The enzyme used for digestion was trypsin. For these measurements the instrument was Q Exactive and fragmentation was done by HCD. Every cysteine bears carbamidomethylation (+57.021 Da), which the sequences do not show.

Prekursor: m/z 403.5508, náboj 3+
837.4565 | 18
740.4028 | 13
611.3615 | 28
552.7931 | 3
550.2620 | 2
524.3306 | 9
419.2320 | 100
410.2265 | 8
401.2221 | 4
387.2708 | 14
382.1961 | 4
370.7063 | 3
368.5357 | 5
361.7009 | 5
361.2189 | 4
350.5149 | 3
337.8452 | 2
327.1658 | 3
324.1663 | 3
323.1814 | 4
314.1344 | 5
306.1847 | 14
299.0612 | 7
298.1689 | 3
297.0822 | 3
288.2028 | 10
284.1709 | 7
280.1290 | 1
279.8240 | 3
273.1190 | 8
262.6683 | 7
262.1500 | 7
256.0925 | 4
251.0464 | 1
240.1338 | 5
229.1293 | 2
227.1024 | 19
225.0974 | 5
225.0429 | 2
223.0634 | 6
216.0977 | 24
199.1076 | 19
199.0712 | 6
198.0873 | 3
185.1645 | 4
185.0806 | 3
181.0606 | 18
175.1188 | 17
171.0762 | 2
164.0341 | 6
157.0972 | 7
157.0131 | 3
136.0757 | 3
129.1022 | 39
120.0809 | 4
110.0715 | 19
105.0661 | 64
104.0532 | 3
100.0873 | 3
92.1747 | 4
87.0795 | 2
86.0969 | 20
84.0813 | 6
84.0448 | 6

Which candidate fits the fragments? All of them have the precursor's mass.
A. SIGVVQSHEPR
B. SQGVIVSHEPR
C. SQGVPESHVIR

Choose C, SQGVPESHVIR. Totals of matched b and y ions: 2 for A, 6 for B and 13 for C.

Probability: 99%
Identified fragments: 419.2320 [y7 2+], 129.1022 [internal GV-CO], 611.3615 [y5], 216.0977 [b2], 86.0969 [Imm-L/I], 227.1024 [internal PE], 110.0715 [Imm-H], 199.1076 [internal PE-CO], 837.4565 [y7], 175.1188 [y1], 306.1847 [y5 2+], 387.2708 [y3], 740.4028 [y6], 288.2028 [y2], 524.3306 [y4], 410.2265 [y7-H2O 2+], 273.1190 [b3], 262.6683 [y4 2+], 157.0972 [internal GV], 199.0712 [b2-NH3], 84.0448 [Imm-E-H2O], 314.1344 [internal PES], 361.7009 [y6-H2O 2+], 225.0974 [internal SH], 256.0925 [b3-NH3], 370.7063 [y6 2+], 552.7931 [y10-NH3 2+], 324.1663 [internal SHV], 198.0873 [b2-H2O], 550.2620 [internal PESHV]